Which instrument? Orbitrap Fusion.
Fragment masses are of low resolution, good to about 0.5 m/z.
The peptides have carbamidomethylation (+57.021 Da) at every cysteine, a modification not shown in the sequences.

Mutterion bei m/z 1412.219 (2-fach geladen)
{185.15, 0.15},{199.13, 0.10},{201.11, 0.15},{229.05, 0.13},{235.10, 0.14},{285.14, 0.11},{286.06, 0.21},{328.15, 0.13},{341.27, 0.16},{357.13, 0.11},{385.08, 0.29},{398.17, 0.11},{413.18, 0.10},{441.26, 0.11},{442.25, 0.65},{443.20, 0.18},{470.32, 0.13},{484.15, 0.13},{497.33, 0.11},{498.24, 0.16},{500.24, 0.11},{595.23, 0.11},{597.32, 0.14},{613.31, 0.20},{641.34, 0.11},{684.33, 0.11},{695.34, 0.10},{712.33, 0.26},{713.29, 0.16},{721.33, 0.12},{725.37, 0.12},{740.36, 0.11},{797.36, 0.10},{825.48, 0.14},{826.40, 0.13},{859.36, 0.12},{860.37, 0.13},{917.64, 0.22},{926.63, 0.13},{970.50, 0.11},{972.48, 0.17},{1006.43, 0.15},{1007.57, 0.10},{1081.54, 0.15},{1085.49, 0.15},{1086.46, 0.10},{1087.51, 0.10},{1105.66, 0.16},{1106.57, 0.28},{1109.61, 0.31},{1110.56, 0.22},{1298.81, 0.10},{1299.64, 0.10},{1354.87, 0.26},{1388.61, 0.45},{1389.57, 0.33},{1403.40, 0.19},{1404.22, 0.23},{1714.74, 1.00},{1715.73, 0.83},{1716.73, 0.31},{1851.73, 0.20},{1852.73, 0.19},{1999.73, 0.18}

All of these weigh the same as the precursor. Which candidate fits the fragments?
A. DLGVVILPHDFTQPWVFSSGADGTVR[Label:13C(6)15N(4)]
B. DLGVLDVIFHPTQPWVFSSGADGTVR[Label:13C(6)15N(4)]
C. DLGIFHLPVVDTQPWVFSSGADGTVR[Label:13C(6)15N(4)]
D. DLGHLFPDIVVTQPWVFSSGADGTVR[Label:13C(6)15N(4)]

B. For the b and y ions, the match counts are 14 for A, 21 for B, 12 for C and 13 for D.

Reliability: 98%
Fragment assignments: y1 = 185.15; a2 = 201.11; b2 = 229.05; b3 = 286.06; a4 = 357.13; y3 or b4 = 385.08; y4 = 442.25; y4+i = 443.20; a5 = 470.32; b5 = 498.24; b6-H2O = 595.23; b6 = 613.31; a7 = 684.33; b7 = 712.33; a8 = 797.36; b8 = 825.48; y9 = 859.36; y17^2 = 926.63; b9 = 972.48; y10 = 1006.43; y10+i = 1007.57; a10 = 1081.54; y11-H2O = 1087.51; y11 = 1105.66; b10 = 1109.61; b10+i = 1110.56; y25^2 = 1354.87; y13 = 1388.61; y13+i = 1389.57; precursor-H2O^2 = 1403.40; y16 = 1714.74; y16+i = 1715.73; y17 = 1851.73; y17+i = 1852.73